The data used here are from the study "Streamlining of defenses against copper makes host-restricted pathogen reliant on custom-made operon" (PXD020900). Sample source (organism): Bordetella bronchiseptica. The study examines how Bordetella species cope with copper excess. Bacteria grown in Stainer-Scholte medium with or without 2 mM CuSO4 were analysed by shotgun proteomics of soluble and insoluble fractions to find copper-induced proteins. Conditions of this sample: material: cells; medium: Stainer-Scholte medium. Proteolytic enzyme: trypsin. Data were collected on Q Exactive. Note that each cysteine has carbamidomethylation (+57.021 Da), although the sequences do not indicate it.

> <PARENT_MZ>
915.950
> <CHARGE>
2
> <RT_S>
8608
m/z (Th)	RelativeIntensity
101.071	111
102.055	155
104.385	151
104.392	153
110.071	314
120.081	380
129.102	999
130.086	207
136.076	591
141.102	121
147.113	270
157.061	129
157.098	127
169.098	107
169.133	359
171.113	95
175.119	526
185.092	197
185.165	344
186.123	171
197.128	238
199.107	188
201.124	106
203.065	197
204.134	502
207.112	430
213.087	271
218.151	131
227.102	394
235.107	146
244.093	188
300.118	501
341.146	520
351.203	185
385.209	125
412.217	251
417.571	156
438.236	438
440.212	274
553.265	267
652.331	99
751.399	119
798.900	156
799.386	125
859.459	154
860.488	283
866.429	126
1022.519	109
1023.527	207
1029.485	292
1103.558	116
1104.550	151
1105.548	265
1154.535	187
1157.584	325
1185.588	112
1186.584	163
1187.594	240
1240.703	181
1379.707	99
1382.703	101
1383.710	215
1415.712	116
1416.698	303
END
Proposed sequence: YAPENVKYDVVDSFGK
Confidence: 99%
Mods: none
Formula: C84H123N19O27
Intensity explained: 44%
From protein: Type III restriction enzyme (BB0913, A0A0H3LRK7)
Position in protein: 1007-1022
Protein's organism: Bordetella bronchiseptica
Measured neutral mass: 1829.885 Da
Stretches of unproven order: Y1-A2, P3-V6
Fragment matches: 102.055 immonium E, 120.081 immonium F, 129.102 y1-H2O, 130.086 y1-NH3, 136.076 immonium Y, 147.113 y1, 186.123 y2-H2O, 204.134 y2, 207.112 a2, 235.107 b2, 341.146 int(PEN), 351.203 y3, 438.236 y4, 440.212 int(PENV), 553.265 y5, 652.331 y6, 751.399 y7, 798.900 y14^2+, 866.429 y8, 1029.485 y9, 1157.584 y10